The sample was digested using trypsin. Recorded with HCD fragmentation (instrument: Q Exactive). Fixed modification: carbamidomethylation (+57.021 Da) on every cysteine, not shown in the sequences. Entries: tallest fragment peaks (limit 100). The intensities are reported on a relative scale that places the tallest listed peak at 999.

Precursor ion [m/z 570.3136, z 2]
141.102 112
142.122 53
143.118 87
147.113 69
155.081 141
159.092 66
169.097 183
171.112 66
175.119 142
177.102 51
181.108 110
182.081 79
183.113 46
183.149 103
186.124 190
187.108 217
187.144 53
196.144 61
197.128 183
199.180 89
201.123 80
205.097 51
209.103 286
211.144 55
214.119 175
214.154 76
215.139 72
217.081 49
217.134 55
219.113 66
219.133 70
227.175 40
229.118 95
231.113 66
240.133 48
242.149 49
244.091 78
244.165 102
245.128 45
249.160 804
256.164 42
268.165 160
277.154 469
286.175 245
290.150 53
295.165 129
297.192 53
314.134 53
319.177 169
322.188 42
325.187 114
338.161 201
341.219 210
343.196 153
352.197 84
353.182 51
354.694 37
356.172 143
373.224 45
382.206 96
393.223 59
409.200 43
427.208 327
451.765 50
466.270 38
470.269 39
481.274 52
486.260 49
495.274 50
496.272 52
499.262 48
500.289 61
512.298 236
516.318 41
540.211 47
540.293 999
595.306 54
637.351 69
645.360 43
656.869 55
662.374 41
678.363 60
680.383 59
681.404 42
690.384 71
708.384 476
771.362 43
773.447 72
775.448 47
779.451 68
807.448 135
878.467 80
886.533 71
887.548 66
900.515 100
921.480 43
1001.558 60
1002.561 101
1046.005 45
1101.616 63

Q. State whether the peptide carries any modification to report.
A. None to report.

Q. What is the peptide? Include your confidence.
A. HAFALPAVNVT
Match confidence: 0.99

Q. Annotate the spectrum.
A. [(219.133, "y2"), (1002.561, "y10"), (209.103, "b2"), (356.172, "b3"), (427.208, "b4"), (540.293, "b5"), (637.351, "b6"), (319.177, "b6^2"), (708.384, "b7"), (354.694, "b7^2"), (807.448, "b8"), (921.480, "b9"), (201.123, "y2-H2O"), (486.260, "y5-NH3"), (338.161, "b3-H2O"), (409.200, "b4-H2O"), (181.108, "a2"), (512.298, "a5"), (680.383, "a7"), (779.451, "a8"), (268.165, "internal-PAV"), (290.150, "internal-AFA"), (382.206, "internal-PAVN"), (481.274, "internal-PAVNV")]

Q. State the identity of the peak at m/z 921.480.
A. Identity of m/z 921.480: b9 - the first 9 residues (HAFALPAVN), charge 1+.

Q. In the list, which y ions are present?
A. y2 and y10.

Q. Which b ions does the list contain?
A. b2, b3, b4, b5, b6, b7, b8 and b9.